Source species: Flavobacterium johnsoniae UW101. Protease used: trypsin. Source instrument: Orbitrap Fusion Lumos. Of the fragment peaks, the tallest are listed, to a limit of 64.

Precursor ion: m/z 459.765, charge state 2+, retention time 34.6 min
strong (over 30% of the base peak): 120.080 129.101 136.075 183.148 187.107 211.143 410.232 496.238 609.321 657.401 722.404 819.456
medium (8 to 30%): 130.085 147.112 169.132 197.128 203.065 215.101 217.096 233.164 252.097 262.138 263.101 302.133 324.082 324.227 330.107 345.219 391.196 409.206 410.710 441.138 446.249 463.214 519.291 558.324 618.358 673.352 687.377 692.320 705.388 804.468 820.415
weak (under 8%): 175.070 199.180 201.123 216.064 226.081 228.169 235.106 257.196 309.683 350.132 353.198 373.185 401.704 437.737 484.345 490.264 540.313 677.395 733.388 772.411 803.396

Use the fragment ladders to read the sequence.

The precursor, m/z 459.765 with charge state 2+, has neutral mass 917.515 Da.

y-ion series, C-terminus onward, starting at 19.018 (water plus a proton):
y1 147.112: +128.094 = K
y2 262.138: +115.026 = D
y3 409.206: +147.068 = F
y4 496.238: +87.032 = S
y5 609.321: +113.083 = L/I
y6 722.404: +113.083 = L/I
y7 819.456: +97.052 = P
From the final y ion to the whole peptide (MH+): 99.07 = V

It matches VPLLSFDK, which is 917.522 Da by calculation. Telling L from I takes more than these masses.

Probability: 0.99
Ions assigned:
120.08 Imm-F
129.10 y1-H2O
130.09 y1-NH3
147.11 y1
169.13 a2
183.15 internal-PL-CO
197.13 b2
201.12 internal-LS
211.14 internal-PL
217.10 internal-SF-H2O
235.11 internal-SF
262.14 y2
263.10 internal-FD
324.23 internal-PLL
350.13 internal-SFD
391.20 y3-H2O
409.21 y3
410.23 y7^2
463.21 internal-LSFD
496.24 y4
558.32 internal-PLLSF
609.32 y5
673.35 internal-PLLSFD
722.40 y6
819.46 y7